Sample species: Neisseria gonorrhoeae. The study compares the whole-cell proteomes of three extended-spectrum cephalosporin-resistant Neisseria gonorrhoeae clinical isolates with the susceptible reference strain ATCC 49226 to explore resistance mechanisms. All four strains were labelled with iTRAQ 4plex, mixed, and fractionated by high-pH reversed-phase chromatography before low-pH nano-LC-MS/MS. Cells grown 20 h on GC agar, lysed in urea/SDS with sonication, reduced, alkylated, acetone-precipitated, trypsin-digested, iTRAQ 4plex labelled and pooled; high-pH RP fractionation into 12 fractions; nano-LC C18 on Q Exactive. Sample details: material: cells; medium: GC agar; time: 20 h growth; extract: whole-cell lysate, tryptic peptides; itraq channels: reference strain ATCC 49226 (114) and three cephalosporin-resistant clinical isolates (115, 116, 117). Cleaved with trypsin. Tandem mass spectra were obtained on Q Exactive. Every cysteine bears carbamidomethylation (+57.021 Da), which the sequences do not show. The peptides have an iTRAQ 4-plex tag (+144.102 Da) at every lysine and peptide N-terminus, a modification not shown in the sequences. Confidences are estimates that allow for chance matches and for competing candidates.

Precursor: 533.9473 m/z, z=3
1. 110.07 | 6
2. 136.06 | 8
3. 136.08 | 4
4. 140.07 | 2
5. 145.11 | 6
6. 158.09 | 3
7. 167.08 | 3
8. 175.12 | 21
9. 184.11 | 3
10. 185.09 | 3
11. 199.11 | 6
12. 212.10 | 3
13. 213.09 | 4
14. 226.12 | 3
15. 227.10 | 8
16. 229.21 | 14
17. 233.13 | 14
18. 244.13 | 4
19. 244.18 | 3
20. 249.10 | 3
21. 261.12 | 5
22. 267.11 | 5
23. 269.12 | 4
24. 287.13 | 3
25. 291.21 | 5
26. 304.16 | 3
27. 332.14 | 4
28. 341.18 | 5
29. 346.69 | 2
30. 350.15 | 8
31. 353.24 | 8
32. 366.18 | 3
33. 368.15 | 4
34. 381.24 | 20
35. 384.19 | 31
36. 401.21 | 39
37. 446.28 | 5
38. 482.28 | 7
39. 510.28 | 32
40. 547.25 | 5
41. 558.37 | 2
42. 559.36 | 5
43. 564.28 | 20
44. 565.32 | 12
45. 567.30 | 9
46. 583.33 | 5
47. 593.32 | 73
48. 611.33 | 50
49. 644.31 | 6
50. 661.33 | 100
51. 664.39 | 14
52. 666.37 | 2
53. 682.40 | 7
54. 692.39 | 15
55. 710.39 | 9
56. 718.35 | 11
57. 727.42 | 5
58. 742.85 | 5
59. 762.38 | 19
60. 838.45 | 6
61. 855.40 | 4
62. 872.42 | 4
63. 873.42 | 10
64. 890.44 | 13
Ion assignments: {"175.12": "y1", "304.16": "y2", "401.21": "y3", "564.28": "y4", "661.33": "y5", "762.38": "y6", "890.44": "y7", "244.18": "b1", "381.24": "b2", "510.28": "b3", "611.33": "b4", "710.39": "b5", "838.45": "b6", "158.09": "y1-NH3", "287.13": "y2-NH3", "384.19": "y3-NH3", "547.25": "y4-NH3", "644.31": "y5-NH3", "872.42": "y7-H2O", "873.42": "y7-NH3", "593.32": "b4-H2O", "692.39": "b5-H2O", "346.69": "b5-H2O++", "353.24": "a2", "482.28": "a3", "583.33": "a4", "682.40": "a5", "199.11": "int TP", "227.10": "int PE", "233.13": "int PY-CO", "249.10": "int HE-H2O", "261.12": "int PY", "267.11": "int HE", "350.15": "int HET-H2O", "368.15": "int HET", "110.07": "imm(H)", "136.08": "imm(Y)", "145.11": "tag ion"}
Suggested sequence: VHETVQTPYPER, secure
Calculated mass: 1598.8175 Da
Mass error: +1.6 ppm
Matched intensity: 80%
Organism: Neisseria gonorrhoeae